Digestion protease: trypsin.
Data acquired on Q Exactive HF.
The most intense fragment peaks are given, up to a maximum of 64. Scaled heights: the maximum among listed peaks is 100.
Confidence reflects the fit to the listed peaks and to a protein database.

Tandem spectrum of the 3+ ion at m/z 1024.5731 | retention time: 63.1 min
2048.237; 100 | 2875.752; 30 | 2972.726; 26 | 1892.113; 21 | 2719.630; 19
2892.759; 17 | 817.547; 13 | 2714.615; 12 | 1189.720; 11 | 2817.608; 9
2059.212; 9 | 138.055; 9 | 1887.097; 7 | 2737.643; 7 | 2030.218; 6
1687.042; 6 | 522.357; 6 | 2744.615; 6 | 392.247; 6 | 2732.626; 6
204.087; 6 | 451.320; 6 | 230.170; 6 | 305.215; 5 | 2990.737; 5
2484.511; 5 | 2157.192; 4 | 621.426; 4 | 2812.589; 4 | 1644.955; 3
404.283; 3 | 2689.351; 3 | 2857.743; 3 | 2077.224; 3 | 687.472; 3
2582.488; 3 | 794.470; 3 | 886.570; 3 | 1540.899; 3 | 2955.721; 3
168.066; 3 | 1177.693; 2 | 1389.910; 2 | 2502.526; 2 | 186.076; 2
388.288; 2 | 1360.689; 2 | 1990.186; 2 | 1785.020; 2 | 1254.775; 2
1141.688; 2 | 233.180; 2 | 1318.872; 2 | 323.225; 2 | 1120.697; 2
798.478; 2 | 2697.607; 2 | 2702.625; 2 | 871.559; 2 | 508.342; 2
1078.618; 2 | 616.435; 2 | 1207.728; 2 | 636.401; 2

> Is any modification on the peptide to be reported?
Yes. Modification(s): a TMTpro tag on the N-terminus, a TMTpro tag on K6, phosphorylation on S7, a TMTpro tag on K12, phosphorylation on S13 and a TMTpro tag on K18.

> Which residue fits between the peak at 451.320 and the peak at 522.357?
A difference of 71.037 is observed; it matches alanine (A), residue mass 71.037.

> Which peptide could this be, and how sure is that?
{"(tmtpro)-SPAGAK(tmtpro)S(ph)PAEAK(tmtpro)S(ph)PVVAK(tmtpro)": "99%"}

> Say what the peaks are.
305.215 is cleaved tag | 392.247 is b1 | 451.320 is y1 | 522.357 is y2 | 621.426 is y3 | 817.547 is y5 | 886.570 is y6-H3PO4 | 1120.697 is b6 | 1189.720 is b7-H3PO4 | 1318.872 is y7-H3PO4 | 1389.910 is y8-H3PO4 | 1687.042 is y11-H3PO4 | 1785.020 is y11 | 1990.186 is b12-H3PO4 | 2157.192 is b13-H3PO4 | 2582.488 is y17-H3PO4

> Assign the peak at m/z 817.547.
The ion y5 accounts for m/z 817.547: the last 5 residues (PVVAK), charge 1+.